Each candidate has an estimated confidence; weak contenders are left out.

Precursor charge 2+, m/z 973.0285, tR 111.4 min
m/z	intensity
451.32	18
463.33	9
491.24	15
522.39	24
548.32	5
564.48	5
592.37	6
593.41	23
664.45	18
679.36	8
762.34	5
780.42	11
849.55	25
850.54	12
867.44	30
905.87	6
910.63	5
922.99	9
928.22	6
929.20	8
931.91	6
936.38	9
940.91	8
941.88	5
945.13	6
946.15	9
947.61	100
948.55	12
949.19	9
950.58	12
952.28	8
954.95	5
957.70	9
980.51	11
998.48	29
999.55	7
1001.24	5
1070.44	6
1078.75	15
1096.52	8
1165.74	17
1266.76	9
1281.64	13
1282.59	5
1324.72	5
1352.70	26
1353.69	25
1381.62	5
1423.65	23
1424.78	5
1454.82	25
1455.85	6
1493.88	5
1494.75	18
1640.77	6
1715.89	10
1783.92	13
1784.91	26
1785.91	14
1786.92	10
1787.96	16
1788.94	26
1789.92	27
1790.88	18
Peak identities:
451.32	y1+
522.39	y2+
593.41	y3+
664.45	y4+
850.54	y5+
947.61	y6+
1078.75	y7+
1165.74	y8+
1266.76	y9+
1353.69	y10+
1454.82	y11+
491.24	b1+
592.37	b2+
679.36	b3+
780.42	b4+
867.44	b5+
998.48	b6+
1281.64	b8+
1352.70	b9+
1423.65	b10+
1494.75	b11+
762.34	b4-H2O+
849.55	b5-H2O+
980.51	b6-H2O+
463.33	a1+
564.48	a2+
1324.72	a9+
948.55	y6+ 13C
999.55	b6+ 13C
1282.59	b8+ 13C
1424.78	b10+ 13C
1455.85	y11+ 13C
Putative IDs:
* [TMTpro]-WTSTSMPWAAAK[TMTpro] (99%)
Modifications: a TMTpro tag on the N-terminus and a TMTpro tag on K12
Chemical formula: C77[13C]14H139N17[15N]4O23S
Precursor mass error: -0.0 ppm
Protein: Isoaspartyl peptidase/L-asparaginase (ASRGL1, Q7L266)
Protein positions: 278-289
Order not shown by the fragments: none

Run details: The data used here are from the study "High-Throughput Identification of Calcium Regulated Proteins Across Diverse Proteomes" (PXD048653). Sample species: Homo sapiens. Recorded for this sample: strain: HEK293T; material: cell lysate, soluble fraction after heating; treatment: thermal gradient 42-62 °C (PISA); fraction: 3. The digest was prepared with trypsin. Precursors were fragmented using CID; instrument: Orbitrap Eclipse. MS2 resolution: low (0.5 m/z tolerance).